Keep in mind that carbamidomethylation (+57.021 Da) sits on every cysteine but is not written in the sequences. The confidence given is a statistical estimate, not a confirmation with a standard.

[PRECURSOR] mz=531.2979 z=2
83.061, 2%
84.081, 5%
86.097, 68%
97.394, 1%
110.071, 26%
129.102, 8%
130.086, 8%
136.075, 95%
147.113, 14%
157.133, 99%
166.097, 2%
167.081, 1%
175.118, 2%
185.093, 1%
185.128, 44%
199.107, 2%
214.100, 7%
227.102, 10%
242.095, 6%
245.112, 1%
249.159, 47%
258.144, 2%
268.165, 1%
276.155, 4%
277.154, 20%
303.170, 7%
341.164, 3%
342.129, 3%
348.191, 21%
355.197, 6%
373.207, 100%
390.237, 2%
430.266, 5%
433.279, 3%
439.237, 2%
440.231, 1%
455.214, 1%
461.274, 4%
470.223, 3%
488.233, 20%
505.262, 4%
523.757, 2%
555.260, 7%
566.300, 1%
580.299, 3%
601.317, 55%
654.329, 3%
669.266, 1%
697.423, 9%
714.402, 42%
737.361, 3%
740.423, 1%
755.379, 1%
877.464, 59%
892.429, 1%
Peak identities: 147.113 (y1); 276.155 (y2); 373.207 (y3); 488.233 (y4); 601.317 (y5); 714.402 (y6); 877.464 (y7); 439.237 (y7++); 185.128 (b2); 348.191 (b3); 461.274 (b4); 129.102 (y1-H2O); 130.086 (y1-NH3); 258.144 (y2-H2O); 355.197 (y3-H2O); 470.223 (y4-H2O); 157.133 (a2); 433.279 (a4); 199.107 (PE-CO internal); 227.102 (PE internal); 249.159 (LY-CO internal); 277.154 (LY internal); 342.129 (DPE internal); 390.237 (LYI internal); 455.214 (IDPE internal); 505.262 (YIID internal); 84.081 (K-NH3 immonium); 86.097 (L/I immonium); 136.075 (Y immonium)
Assignment: ALYIIDPEK
Confidence: 99%
Calculated monoisotopic mass: 1060.5805 Da
Precursor error: +0.7 ppm
Bond coverage: 7 of 8
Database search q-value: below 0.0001
Measured neutral mass: 1060.581 Da
Stretches of unproven order: A1-L2

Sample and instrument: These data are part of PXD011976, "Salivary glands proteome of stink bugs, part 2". Sample from Nezara viridula. The sample: material: salivary glands; sex and stage: mature female; extract: soluble protein extract, trypsin digest. Digestion: trypsin. Acquired on Q Exactive Plus.